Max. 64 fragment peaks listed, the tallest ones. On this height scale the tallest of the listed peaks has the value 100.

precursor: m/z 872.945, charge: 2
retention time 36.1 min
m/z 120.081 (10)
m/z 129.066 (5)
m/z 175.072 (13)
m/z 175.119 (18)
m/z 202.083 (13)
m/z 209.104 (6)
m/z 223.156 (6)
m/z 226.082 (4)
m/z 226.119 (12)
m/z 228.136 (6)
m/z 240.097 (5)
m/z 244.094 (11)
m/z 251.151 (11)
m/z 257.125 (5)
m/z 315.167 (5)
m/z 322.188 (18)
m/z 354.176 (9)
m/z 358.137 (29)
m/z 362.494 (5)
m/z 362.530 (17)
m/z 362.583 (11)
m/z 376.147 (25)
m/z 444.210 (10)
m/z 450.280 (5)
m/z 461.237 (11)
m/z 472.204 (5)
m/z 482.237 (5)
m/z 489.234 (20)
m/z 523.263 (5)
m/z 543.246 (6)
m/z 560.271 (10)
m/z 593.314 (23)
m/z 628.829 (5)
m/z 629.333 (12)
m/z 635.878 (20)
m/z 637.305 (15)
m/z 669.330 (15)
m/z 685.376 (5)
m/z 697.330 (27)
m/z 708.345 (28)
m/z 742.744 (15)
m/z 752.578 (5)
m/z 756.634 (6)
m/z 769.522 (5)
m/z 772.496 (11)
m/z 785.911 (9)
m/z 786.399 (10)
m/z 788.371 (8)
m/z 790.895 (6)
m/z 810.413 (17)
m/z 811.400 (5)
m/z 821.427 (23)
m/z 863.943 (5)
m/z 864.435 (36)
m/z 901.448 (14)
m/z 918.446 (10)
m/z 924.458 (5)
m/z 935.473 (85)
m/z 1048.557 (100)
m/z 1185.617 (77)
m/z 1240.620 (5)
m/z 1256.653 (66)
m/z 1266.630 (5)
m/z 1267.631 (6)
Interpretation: SSSNIAHLNLANNSFR (very strong, 99%)
Chemical formula: C73H117N25O25
Monoisotopic mass: 1743.8652 Da
Protein match: Leucine-rich repeat-containing protein (DDB_G0293920, Q54B43)
Protein positions: 475-490
Organism: Dictyostelium discoideum
Neutral mass: 1743.875 Da
Stretches of unproven order: S3-N4, N13-S14
What each peak is: 175.119 is y1, 322.188 is y2, 523.263 is y4, 637.305 is y5, 708.345 is y6, 821.427 is y7, 935.473 is y8, 1048.557 is y9, 1185.617 is y10, 593.314 is y10(2+), 1256.653 is y11, 628.829 is y11(2+), 685.376 is y12(2+), 785.911 is y14(2+), 175.072 is b2, 376.147 is b4, 489.234 is b5, 560.271 is b6, 697.330 is b7, 810.413 is b8, 924.458 is b9, 918.446 is y8-17, 244.094 is b3-18, 358.137 is b4-18, 472.204 is b5-17, 543.246 is b6-17, 461.237 is a5, 669.330 is a7, 863.943 is precursor-18(2+), 864.435 is precursor-17(2+), 202.083 is internal SN, 209.104 is internal AH, 223.156 is internal HL-28, 228.136 is internal NI, 251.151 is internal HL, 315.167 is internal SNI, 120.081 is imm. F

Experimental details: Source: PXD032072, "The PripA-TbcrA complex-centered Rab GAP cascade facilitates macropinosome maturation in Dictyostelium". The sample under study is from Dictyostelium discoideum. The digesting enzyme was trypsin. Instrument: Q Exactive, HCD.